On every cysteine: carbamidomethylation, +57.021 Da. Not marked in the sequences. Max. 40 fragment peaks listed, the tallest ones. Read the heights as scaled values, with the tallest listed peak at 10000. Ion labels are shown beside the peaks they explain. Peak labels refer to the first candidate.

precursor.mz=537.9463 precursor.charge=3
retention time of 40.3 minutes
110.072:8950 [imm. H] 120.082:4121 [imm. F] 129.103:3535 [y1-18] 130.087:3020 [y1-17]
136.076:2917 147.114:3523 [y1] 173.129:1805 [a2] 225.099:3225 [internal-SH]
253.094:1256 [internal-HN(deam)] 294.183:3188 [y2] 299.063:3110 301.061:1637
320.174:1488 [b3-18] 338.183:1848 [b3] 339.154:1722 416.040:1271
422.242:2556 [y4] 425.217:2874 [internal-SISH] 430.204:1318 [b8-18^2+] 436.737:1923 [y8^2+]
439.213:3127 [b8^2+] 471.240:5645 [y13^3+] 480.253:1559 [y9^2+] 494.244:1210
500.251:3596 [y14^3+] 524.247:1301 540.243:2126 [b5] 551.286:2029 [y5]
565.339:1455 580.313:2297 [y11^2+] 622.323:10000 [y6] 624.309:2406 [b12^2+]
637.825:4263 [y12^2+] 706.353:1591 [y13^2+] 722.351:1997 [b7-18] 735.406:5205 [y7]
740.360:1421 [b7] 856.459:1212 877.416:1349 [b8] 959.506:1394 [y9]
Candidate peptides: {"LSHN(deam)SISHIAEGAFK": "99%"}
Calculated mass: 1610.8053 Da
Precursor error: +7.3 ppm
Explained intensity: 86%
From protein: Leucine-rich repeats and immunoglobulin-like domains protein 1 (LRIG1, Q96JA1)
Taxon: Homo sapiens
Stretches of unproven order: none

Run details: Taxon: Homo sapiens. Proteolytic enzyme: trypsin. Fragmentation type: HCD.